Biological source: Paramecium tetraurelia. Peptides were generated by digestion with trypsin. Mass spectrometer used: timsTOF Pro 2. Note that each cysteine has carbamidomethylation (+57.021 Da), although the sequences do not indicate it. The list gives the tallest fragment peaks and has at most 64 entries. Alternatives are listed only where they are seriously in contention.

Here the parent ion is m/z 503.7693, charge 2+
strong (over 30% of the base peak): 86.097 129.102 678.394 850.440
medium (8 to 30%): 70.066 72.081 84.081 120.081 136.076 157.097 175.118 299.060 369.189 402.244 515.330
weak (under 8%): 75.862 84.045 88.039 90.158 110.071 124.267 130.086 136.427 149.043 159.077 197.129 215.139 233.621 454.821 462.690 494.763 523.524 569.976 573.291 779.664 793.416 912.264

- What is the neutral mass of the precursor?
  In daltons, 1005.524, from (m/z − 1.00728) × 2.

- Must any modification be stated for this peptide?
  None.

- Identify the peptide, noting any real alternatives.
  1. GVGDYINLR (prob. 0.99)

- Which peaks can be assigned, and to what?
  175.118: y1, 402.244: y3, 515.330: y4, 678.394: y5, 793.416: y6, 850.440: y7, 157.097: b2, 129.102: a2, 494.763: parent-18^2, 72.081: immonium V, 86.097: immonium L/I, 88.039: immonium D, 136.076: immonium Y

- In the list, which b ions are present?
  b2.

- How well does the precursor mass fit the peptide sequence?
  Error -0.3 ppm vs. calculated m/z 503.7694.

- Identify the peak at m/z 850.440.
  The peak at m/z 850.440 is the ion y7, which here means the last 7 residues (GDYINLR), charge 1+.